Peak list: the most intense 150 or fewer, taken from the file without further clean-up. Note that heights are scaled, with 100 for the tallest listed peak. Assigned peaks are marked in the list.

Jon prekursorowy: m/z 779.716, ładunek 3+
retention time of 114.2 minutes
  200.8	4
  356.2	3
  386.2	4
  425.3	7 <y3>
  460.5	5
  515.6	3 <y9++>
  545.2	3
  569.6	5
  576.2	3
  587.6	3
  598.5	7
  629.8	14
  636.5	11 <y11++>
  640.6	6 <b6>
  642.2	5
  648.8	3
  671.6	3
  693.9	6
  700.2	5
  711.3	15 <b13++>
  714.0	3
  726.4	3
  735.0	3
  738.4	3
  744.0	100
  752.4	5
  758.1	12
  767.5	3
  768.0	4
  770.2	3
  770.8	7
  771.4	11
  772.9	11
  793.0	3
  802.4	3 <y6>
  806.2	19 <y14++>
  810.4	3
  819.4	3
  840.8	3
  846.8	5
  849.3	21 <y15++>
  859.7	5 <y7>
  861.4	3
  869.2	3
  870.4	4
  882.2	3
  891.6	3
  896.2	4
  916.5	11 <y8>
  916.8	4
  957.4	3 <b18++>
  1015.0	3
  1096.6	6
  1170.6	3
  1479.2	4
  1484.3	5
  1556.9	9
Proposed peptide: VTPVNESPEIQNIGGDYVDYK [90%]
Modified residues: none; Explained intensity: 25%; Bond coverage: 8 of 20; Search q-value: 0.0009; Species: Desulfonema magnum; Precursor neutral mass: 2336.126 Da

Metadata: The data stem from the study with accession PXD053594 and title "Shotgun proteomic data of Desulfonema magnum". Sample origin: Desulfonema magnum str. Montpellier. Sample details: material: cells; medium: 4-hydroxybenzoate; extract: whole-cell lysate, in-solution tryptic digest (shotgun). The digestion used trypsin. Which instrument? Bruker Daltonics amaZon series. Fragment tolerance: 0.5 m/z.